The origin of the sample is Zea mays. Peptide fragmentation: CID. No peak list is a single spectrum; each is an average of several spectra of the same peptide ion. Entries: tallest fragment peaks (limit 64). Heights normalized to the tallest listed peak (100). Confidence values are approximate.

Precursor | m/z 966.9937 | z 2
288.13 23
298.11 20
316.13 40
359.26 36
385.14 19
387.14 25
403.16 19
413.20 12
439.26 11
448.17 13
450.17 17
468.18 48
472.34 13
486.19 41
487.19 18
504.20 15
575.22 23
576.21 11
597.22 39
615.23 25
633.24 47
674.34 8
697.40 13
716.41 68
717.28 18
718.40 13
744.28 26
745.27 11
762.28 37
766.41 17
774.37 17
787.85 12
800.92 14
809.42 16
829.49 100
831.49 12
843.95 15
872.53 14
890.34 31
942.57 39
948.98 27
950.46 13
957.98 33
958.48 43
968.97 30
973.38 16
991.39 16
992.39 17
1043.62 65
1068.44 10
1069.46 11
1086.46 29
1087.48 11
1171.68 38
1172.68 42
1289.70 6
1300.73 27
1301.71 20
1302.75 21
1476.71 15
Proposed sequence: EWSTEEQTILDELLVK
Probability: 0.99
PTMs: none; Calculated monoisotopic mass: 1931.9728 Da; Bonds covered: 11 of 15; Stretches of unproven order: E1-W2, D11-E12, L14-K16
What each peak is: {"a2": 288.13, "b2-H2O": 298.11, "b2": 316.13, "y3": 359.26, "b3-H2O": 385.14, "int EEQ": 387.14, "b3": 403.16, "y4": 472.34, "b4-H2O": 486.19, "b4-H2O M+1": 487.19, "b4": 504.20, "b5-H2O": 615.23, "b5": 633.24, "y6": 716.41, "b6-H2O": 744.28, "b6-H2O M+1": 745.27, "b6": 762.28, "y14-NH3^2+": 800.92, "y14^2+": 809.42, "y7": 829.49, "b7": 890.34, "y8": 942.57, "p-H2O^2+": 957.98, "p-NH3^2+": 958.48, "b8-H2O": 973.38, "b8": 991.39, "b8 M+1": 992.39, "y9": 1043.62, "b9-H2O": 1086.46, "b9-H2O M+1": 1087.48, "y10": 1171.68, "y10 M+1": 1172.68, "y11": 1300.73, "y11 M+1": 1301.71}